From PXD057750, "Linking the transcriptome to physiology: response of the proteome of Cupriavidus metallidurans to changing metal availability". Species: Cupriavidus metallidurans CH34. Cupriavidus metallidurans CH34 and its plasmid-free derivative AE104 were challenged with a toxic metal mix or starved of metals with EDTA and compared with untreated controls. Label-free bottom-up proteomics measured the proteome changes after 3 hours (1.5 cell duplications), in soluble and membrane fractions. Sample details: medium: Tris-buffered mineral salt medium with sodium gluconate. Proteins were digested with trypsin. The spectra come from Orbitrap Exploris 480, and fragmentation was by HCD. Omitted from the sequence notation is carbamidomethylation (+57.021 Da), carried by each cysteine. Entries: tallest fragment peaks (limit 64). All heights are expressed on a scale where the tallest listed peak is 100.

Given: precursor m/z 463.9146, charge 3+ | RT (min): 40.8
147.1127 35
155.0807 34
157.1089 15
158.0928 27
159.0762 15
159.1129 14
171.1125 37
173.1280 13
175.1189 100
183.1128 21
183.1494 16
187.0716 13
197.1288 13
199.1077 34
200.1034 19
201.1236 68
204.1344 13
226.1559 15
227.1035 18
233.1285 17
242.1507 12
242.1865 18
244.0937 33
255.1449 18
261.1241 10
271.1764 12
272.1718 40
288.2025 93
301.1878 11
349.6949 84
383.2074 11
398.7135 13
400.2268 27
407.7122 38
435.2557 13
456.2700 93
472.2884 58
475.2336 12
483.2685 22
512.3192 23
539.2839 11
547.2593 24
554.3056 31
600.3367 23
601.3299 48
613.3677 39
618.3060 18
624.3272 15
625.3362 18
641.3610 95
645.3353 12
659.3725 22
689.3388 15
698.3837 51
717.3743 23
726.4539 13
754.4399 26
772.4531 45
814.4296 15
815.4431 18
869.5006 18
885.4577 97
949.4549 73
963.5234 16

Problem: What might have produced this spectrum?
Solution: {"AGALKPYAAM[+15.9949]QPR": 0.99}

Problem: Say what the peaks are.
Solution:
m/z 157.11: y1-18
m/z 158.09: y1-17
m/z 175.12: y1
m/z 200.10: b3
m/z 242.15: internal GAL
m/z 255.14: y2-17
m/z 272.17: y2
m/z 383.21: y3-17
m/z 400.23: y3
m/z 475.23: y8^2
m/z 483.27: y4-64
m/z 539.28: y9^2
m/z 547.26: y4
m/z 554.31: y5-64
m/z 618.31: y5
m/z 689.34: y6
m/z 885.46: y8-64
m/z 949.45: y8
Apparently also in the isolation window: RLLEELR (2+), giving y2 288.20, b4 512.32, b5 641.36, y5 659.37, y6 772.45